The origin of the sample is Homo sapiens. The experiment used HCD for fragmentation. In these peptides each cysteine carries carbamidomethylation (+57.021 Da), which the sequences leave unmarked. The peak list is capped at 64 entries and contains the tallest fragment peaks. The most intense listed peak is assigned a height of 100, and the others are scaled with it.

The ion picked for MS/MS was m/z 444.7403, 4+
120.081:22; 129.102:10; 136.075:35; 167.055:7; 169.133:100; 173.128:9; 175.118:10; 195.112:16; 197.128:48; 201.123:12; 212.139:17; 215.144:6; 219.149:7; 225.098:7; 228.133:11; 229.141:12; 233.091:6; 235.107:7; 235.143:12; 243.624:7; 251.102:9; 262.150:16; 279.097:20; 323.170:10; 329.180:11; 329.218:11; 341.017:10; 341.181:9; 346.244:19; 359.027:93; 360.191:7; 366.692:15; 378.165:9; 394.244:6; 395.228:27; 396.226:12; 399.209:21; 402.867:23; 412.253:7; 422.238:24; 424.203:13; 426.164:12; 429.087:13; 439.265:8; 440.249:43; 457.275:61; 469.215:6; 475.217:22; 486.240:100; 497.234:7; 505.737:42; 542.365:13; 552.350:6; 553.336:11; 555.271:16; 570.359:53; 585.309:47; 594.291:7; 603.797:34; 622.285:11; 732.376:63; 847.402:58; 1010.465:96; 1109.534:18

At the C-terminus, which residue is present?
Arginine [R].

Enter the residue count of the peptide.
A total of 15 residues.

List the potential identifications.
- KTVQIPVYDFVSHSR, probability 99%

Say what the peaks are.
{"y1 +R": 175.118, "y2 +S": 262.150, "y3 +H": 399.209, "y4 +S": 486.240, "y4++": 243.624, "y5 +V": 585.309, "y6 +F": 732.376, "y6++": 366.692, "y7 +D": 847.402, "y7++": 424.203, "y8 +Y": 1010.465, "y8++": 505.737, "y9 +V": 1109.534, "y9++": 555.271, "y10++ +P": 603.797, "y10+++": 402.867, "b3 +KTV": 329.218, "b4 +Q": 457.275, "b4++": 229.141, "b5 +I": 570.359, "y4-NH3": 469.215, "b2-H2O": 212.139, "b4-H2O": 439.265, "b4-NH3": 440.249, "b5-H2O": 552.350, "b5-NH3": 553.336, "a5": 542.365, "int. PV-CO": 169.133, "int. TV-CO": 173.128, "int. PV": 197.128, "int. TV": 201.123, "int. SH": 225.098, "int. VQ": 228.133, "int. YD-CO": 251.102, "int. YD": 279.097, "int. TVQ": 329.180, "int. PVY": 360.191, "int. VYD": 378.165, "int. YDF": 426.164, "int. PVYD": 475.217, "int. PVYDF": 622.285, "immonium F": 120.081, "immonium Y": 136.075}